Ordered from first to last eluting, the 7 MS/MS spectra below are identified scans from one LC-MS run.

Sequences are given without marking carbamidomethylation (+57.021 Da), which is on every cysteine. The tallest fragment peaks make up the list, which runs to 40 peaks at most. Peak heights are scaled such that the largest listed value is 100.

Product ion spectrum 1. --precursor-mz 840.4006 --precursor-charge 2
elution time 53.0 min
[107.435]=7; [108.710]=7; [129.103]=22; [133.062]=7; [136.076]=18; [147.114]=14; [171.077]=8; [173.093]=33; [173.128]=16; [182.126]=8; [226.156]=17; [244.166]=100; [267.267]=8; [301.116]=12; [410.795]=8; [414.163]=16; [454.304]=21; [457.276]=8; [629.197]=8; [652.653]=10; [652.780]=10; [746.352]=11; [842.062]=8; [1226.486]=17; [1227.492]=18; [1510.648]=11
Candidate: [+42.0106]-AANDLEGHSSSDPIPK
Confidence: 0.90
Monoisotopic mass: 1678.7798 Da
Cleavages seen: 4 of 15
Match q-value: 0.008
Species: Marchantia polymorpha
Order not shown by the fragments: A1-D4, L5-D12, P13-I14
Fragment matches: 129.103 (y1-18) | 147.114 (y1) | 226.156 (y2-18) | 244.166 (y2) | 301.116 (internal AND) | 414.163 (b4) | 454.304 (y4) | 1226.486 (b12) | 1227.492 (b12 iso1)

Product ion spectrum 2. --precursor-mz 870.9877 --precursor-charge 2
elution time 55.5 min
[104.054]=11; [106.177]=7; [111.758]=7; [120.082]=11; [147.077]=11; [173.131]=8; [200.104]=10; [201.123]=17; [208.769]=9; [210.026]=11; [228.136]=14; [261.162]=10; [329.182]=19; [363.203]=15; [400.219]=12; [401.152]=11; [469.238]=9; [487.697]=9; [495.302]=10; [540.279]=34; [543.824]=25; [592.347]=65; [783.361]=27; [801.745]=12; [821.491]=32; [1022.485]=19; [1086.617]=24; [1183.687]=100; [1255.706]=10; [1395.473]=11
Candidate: TVQASAPPPAPGPPAAIAK
Confidence: 0.90
Monoisotopic mass: 1739.9570 Da
Cleavages seen: 7 of 18
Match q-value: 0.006
Order not shown by the fragments: T1-V2, S5-A6, P9-A10, P11-K19
Fragment matches: 173.131 (a2) | 200.104 (internal QA) | 201.123 (b2) | 228.136 (internal VQ) | 329.182 (b3) | 363.203 (internal APPP) | 400.219 (b4) | 469.238 (b5-18) | 495.302 (y11^2+) | 540.279 (b6-18) | 543.824 (y12^2+) | 592.347 (y13^2+) | 821.491 (y9) | 1086.617 (y12) | 1183.687 (y13)

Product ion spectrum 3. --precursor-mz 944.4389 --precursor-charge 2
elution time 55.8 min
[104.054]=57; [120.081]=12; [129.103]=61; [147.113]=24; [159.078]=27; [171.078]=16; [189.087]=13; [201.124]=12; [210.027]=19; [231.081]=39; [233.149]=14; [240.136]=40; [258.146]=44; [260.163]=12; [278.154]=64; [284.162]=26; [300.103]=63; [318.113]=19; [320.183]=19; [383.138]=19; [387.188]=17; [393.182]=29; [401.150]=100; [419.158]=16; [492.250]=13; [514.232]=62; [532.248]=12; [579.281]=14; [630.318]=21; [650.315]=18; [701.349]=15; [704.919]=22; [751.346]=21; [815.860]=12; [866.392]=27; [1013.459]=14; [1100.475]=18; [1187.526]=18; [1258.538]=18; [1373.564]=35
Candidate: SAVEKDASSFTDASVDMK
Confidence: 0.99
Monoisotopic mass: 1886.8568 Da
Cleavages seen: 14 of 17
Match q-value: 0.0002
Species: Marchantia polymorpha
Order not shown by the fragments: S1-A2, K5-D6, T11-D12
Fragment matches: 104.054 (imm M) | 120.081 (imm F) | 129.103 (y1-18) | 147.113 (y1) | 159.078 (b2) | 240.136 (b3-18) | 258.146 (b3) | 278.154 (y2) | 387.188 (b4) | 393.182 (y3) | 492.250 (y4) | 579.281 (y5) | 630.318 (b6) | 650.315 (y6) | 701.349 (b7) | 751.346 (y14^2+) | 815.860 (y15^2+) | 866.392 (y8) | 1013.459 (y9) | 1100.475 (y10) | 1187.526 (y11)

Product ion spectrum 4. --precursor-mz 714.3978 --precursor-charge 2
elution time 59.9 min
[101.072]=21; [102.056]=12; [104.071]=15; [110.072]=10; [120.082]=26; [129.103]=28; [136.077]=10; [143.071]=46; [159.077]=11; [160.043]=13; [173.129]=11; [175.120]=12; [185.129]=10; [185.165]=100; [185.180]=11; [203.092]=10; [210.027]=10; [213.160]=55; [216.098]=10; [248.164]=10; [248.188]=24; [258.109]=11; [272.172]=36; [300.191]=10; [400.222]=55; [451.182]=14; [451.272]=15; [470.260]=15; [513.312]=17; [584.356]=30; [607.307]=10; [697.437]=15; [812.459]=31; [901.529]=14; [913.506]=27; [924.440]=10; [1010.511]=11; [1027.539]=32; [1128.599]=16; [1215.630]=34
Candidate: VLSTNTDLALQPR
Confidence: 0.99
Monoisotopic mass: 1426.7780 Da
Cleavages seen: 10 of 12
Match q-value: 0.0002
Species: Marchantia polymorpha
Order not shown by the fragments: V1-L2, L10-Q11
Fragment matches: 101.072 (imm Q) | 175.120 (y1) | 185.129 (internal LA) | 185.165 (a2) | 213.160 (b2) | 216.098 (internal TN) | 272.172 (y2) | 300.191 (b3) | 513.312 (y4) | 584.356 (y5) | 697.437 (y6) | 812.459 (y7) | 913.506 (y8) | 1010.511 (y9-17) | 1027.539 (y9) | 1128.599 (y10) | 1215.630 (y11)

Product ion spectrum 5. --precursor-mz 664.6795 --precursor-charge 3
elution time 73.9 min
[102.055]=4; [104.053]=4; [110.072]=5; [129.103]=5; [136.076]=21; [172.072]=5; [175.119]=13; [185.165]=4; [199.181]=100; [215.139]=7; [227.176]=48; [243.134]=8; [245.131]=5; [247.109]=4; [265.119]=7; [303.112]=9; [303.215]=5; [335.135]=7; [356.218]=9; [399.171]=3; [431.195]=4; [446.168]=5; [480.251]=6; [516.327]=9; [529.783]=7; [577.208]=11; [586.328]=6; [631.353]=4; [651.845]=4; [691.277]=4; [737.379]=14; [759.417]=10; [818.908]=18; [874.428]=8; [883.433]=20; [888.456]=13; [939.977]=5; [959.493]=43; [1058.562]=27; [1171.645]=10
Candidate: LLEYGNMLVAEQDNVKR
Confidence: 0.99
Monoisotopic mass: 1991.0146 Da
Cleavages seen: 14 of 16
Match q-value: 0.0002
Order not shown by the fragments: G5-N6, N14-V15
Fragment matches: 102.055 (imm E) | 104.053 (imm M) | 136.076 (imm Y) | 172.072 (internal GN) | 175.119 (y1) | 199.181 (a2) | 215.139 (internal LE-28) | 227.176 (b2) | 243.134 (internal LE) | 245.131 (internal ML) | 303.112 (internal GNM) | 303.215 (y2) | 335.135 (internal YGN) | 356.218 (b3) | 480.251 (y8^2+) | 516.327 (y4) | 529.783 (y9^2+) | 586.328 (y10^2+) | 631.353 (y5) | 651.845 (y11^2+) | 737.379 (y13^2+) | 759.417 (y6) | 818.908 (y14^2+) | 874.428 (y15-18^2+) | 883.433 (y15^2+) | 888.456 (y7) | 939.977 (y16^2+) | 959.493 (y8) | 1058.562 (y9) | 1171.645 (y10)

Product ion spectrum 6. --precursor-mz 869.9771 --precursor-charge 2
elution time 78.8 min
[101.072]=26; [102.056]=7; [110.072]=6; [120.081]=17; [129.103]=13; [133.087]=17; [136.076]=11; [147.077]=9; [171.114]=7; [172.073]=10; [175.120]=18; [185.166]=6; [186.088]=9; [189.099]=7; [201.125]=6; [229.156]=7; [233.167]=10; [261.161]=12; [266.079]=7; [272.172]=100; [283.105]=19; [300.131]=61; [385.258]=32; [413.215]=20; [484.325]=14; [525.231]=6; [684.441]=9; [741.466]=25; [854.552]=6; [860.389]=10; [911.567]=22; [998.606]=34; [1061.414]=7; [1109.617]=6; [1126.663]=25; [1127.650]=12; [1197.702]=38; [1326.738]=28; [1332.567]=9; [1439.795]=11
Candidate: NGQLEAQSGLGSIVLPR
Confidence: 0.99
Monoisotopic mass: 1737.9373 Da
Cleavages seen: 14 of 16
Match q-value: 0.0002
Species: Marchantia polymorpha
Order not shown by the fragments: N1-G2, S12-I13
Fragment matches: 101.072 (imm Q) | 102.056 (imm E) | 171.114 (internal GL) | 172.073 (b2) | 175.120 (y1) | 186.088 (internal GQ) | 201.125 (internal SI) | 272.172 (y2) | 283.105 (b3-17) | 300.131 (b3) | 385.258 (y3) | 413.215 (b4) | 484.325 (y4) | 525.231 (b5-17) | 684.441 (y6) | 741.466 (y7) | 854.552 (y8) | 911.567 (y9) | 998.606 (y10) | 1109.617 (y11-17) | 1126.663 (y11) | 1197.702 (y12) | 1326.738 (y13)

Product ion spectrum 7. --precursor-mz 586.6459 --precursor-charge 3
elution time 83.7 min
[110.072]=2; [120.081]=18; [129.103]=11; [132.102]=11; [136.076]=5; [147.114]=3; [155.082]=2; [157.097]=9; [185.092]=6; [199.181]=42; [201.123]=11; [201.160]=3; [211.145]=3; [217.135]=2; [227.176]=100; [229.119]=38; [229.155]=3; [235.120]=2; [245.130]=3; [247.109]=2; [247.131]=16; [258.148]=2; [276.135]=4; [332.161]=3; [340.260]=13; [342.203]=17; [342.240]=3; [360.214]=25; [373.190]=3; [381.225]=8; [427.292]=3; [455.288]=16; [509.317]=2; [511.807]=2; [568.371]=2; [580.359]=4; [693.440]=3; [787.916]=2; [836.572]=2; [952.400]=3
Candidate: SPFQEFTDLLAKPHK
Confidence: 0.99
Monoisotopic mass: 1756.9148 Da
Cleavages seen: 9 of 14
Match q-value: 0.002
Species: Marchantia polymorpha
Order not shown by the fragments: S1-P2, Q4-F6, T7-D8, P13-H14
Fragment matches: 110.072 (imm H) | 120.081 (imm F) | 129.103 (y1-18) | 147.114 (y1) | 157.097 (a2) | 185.092 (b2) | 332.161 (b3) | 381.225 (y3) | 509.317 (y4) | 511.807 (y9^2+) | 580.359 (y5) | 693.440 (y6) | 952.400 (b8)

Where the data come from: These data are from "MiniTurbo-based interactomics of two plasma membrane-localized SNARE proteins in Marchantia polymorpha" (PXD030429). Taxon: Marchantia polymorpha. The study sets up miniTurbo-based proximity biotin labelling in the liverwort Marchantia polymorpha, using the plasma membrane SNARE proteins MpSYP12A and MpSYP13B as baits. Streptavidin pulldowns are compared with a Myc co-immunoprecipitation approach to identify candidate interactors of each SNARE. Enzymatic digestion was performed using trypsin. Precursors were fragmented using HCD; instrument: Q Exactive.